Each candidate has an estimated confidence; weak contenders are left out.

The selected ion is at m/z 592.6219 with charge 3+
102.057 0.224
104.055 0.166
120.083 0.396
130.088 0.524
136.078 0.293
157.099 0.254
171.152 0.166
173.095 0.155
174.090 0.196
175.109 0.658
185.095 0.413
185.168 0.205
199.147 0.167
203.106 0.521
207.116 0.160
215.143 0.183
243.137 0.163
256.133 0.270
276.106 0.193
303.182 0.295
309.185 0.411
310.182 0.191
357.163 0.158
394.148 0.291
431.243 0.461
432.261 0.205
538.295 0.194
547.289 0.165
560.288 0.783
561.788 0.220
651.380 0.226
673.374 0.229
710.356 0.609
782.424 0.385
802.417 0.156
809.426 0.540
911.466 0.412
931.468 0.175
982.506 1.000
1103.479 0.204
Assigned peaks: 303.182 [y3], 431.243 [y4], 560.288 [y5], 673.374 [y6], 802.417 [y7], 931.468 [y8], 1103.479 [b9], 174.090 [a2], 102.057 [immonium E], 136.078 [immonium Y]
Candidates:
1. NSYEHTLEEIEQGAR, probability 90%
Chemical formula: C74H114N22O29
Monoisotopic mass: 1774.8122 Da
Precursor mass error: +17.8 ppm
Intensity explained: 24%
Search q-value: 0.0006
Source protein: Nitric oxide synthase oxygenase (CNY62_08175, A0A1D2KTT3)
Protein positions: 46-60
Species: Brochothrix thermosphacta
Observed mass: 1774.844 Da
Likely interfering peptide: TTAEMIDLYK, 2+, precursor 592.80. Ions: 203.106 [b2], 310.182 [y2], 538.295 [y4], 651.380 [y5], 782.424 [y6], 911.466 [y7], 982.506 [y8]

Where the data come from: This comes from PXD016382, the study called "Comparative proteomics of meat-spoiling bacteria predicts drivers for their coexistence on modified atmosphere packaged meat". Experimental condition: material: bacterial cells; medium: meat simulation medium; time: exponential growth phase. The enzyme used for digestion was trypsin. The mass spectrometer used was Q Exactive HF-X, with HCD as the fragmentation method.